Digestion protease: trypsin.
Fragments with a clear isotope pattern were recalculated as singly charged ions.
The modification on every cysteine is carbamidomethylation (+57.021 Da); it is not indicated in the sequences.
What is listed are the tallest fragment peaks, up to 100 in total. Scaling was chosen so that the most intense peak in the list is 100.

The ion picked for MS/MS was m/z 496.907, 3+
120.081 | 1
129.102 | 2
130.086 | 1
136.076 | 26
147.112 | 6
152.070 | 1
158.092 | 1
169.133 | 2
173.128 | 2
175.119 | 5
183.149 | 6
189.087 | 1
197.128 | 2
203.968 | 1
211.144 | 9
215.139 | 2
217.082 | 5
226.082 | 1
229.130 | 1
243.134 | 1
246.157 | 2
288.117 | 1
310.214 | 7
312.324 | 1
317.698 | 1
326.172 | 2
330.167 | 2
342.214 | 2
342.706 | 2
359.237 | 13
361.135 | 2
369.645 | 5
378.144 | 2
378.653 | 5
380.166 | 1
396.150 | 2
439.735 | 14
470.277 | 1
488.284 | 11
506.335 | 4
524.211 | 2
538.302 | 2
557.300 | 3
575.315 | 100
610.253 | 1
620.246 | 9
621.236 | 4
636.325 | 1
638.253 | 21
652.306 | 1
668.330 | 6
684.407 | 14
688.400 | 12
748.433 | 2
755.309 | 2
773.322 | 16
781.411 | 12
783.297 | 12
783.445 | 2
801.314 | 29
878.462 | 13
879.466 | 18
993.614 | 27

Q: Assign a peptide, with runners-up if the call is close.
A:
#1 EEHQNYISELAR (confidence 0.99)

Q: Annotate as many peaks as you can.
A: y(1) 175.119, y(2) 246.157, y(3) 359.237, y(4) 488.284, y(5) 575.315, y(6) 688.400, b(3) 396.150, b(4) 524.211, b(5) 638.253, b(6) 801.314, y(1)-NH3 158.092, y(2)-NH3 229.130, y(3)-NH3 342.214, y(4)-H2O 470.277, y(5)-H2O 557.300, b(3)-H2O 378.144, b(5)-H2O 620.246, b(6)-H2O 783.297, a(6) 773.322, internal SE-CO 189.087, internal EL-CO 215.139, internal SE 217.082, internal EL 243.134, internal ISE 330.167, internal HQN 380.166, imm. Y 136.076

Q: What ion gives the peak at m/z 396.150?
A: m/z 396.150 = b(3); the first 3 residues (EEH), charge 1+.

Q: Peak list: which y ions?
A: y1, y2, y3, y4, y5 and y6.

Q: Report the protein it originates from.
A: Cytoplasmic FMR1-interacting protein (LOC118281268, A0A9R0E225, Spodoptera frugiperda), residues 356 to 367; number of other genes with the same peptide: 2.

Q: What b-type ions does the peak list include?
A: b3, b4, b5 and b6.